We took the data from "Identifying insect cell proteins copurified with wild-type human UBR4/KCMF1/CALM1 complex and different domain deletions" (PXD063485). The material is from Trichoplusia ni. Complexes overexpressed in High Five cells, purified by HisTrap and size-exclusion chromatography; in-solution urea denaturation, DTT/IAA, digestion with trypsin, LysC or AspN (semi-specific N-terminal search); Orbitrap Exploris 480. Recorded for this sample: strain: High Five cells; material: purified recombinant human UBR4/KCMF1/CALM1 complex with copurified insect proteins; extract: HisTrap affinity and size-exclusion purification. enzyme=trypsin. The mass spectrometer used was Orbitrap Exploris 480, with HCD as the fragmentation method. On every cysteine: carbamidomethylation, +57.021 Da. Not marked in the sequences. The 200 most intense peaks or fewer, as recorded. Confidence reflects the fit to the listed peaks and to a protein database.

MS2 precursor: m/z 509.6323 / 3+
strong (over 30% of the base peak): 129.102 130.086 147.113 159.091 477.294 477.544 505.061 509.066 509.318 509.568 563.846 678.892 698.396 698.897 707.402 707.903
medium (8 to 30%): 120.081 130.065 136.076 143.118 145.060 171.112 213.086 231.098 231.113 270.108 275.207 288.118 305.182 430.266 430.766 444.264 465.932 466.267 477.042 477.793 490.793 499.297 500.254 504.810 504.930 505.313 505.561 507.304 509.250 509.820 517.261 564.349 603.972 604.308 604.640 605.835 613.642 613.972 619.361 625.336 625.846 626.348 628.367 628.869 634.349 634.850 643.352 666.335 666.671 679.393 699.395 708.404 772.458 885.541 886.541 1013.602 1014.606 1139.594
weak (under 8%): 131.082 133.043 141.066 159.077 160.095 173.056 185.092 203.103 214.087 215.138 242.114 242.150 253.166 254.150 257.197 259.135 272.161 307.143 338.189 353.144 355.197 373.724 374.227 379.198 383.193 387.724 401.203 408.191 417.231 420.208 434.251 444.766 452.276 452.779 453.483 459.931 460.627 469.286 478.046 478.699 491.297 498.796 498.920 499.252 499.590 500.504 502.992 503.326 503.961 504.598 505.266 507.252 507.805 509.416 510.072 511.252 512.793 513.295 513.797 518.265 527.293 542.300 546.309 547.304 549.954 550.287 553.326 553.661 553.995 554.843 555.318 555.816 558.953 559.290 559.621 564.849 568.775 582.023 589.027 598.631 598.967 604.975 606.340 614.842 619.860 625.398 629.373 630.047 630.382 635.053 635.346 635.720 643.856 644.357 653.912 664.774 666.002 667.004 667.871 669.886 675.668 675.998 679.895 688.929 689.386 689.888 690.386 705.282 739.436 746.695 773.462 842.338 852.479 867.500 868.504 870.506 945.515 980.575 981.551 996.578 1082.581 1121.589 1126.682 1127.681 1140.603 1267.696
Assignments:
ion	m/z
y1	147.113
y2	275.207
y4	469.286
y6	772.458
y7	885.541
y8	1013.602
y8^2	507.304
y9	1126.682
y9^2	563.846
y10^2	628.367
y11^2	678.892
y12^2	707.402
b2	171.112
b3	272.161
b4	401.203
y1-18	129.102
y1-17	130.086
y2-18	257.197
y8-17	996.578
y10-18^2	619.361
y11-18^2	669.886
y12-18^2	698.396
b3-18	254.150
b4-18	383.193
a2	143.118
precursor-17^3	503.961
internal GT-28	131.082
internal GT-18	141.066
internal GT	159.077
internal TE-28	203.103
internal TE-18	213.086
internal TE	231.098
internal LQ	242.150
internal GTE-18	270.108
internal GTE	288.118
imm(F)	120.081
y8^2 iso1	507.805
y9^2 iso1	564.349
y9^2 iso2	564.849
y10-18^2 iso1	619.860
y10^2 iso1	628.869
y10^2 iso2	629.373
y11^2 iso1	679.393
y11^2 iso2	679.895
y12-18^2 iso1	698.897
y12-18^2 iso2	699.395
y12^2 iso1	707.903
y12^2 iso2	708.404
y6 iso1	773.462
y7 iso1	886.541
y8 iso1	1014.606
y9 iso1	1127.681
Hits:
1) LGTELQIFRGHKK: near certain, 99%
Mods: none
Theoretical neutral mass: 1525.8729 Da
Explained intensity: 41%
Cleavages seen: 10 of 12
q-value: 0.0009
Protein: Pre-mRNA 3' end processing protein WDR33-like isoform X1 (LOC113492866, A0A7E5VDM2)
Location: 344-356
Precursor neutral mass: 1525.875 Da
Order not shown by the fragments: F8-R9, G10-H11